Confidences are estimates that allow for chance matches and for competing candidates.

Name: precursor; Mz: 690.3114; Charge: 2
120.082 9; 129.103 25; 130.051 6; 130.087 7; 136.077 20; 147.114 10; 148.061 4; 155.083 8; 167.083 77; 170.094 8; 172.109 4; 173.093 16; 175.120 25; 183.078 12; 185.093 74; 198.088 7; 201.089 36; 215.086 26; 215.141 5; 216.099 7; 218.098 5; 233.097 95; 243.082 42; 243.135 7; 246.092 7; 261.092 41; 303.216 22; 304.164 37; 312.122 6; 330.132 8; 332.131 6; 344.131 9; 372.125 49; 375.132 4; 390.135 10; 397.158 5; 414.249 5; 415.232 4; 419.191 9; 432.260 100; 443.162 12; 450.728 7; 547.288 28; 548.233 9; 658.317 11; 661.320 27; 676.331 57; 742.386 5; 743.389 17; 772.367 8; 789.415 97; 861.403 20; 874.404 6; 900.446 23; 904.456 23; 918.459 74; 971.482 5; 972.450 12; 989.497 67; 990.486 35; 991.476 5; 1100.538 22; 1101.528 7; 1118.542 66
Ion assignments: 147.11 (y1) | 303.22 (y2) | 432.26 (y3) | 547.29 (y4) | 676.33 (y5) | 789.42 (y6) | 918.46 (y7) | 989.50 (y8) | 1118.54 (y9) | 261.09 (b2) | 390.14 (b3) | 129.10 (y1-H2O) | 130.09 (y1-NH3) | 414.25 (y3-H2O) | 415.23 (y3-NH3) | 658.32 (y5-H2O) | 900.45 (y7-H2O) | 450.73 (y7-H2O 2+) | 971.48 (y8-H2O) | 1100.54 (y9-H2O) | 243.08 (b2-H2O) | 372.13 (b3-H2O) | 443.16 (b4-H2O) | 233.10 (a2) | 173.09 (EA-CO internal) | 183.08 (EA-H2O internal) | 201.09 (EA internal) | 215.14 (EL-CO internal) | 243.14 (EL internal) | 312.12 (EAE-H2O internal) | 330.13 (EAE internal) | 332.13 (MEA internal)
First choice: EMEAELEDERK at M+1
Estimated probability: 0.90
Next best: none close
Molecular formula: C55H91N15O24S | Monoisotopic mass: 1377.6082 Da | Matched intensity: 65% | Cleavages seen: 9 of 10

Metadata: This sample is of Homo sapiens origin. Experimental condition: strain: Jurkat clone E6-1; material: cells; medium: RPMI-1640 with 10% FBS. Enzyme: trypsin. What were the spectra measured on? Q Exactive. Multiply charged fragments may be listed at their singly charged m/z, since the data were charge-deconvoluted.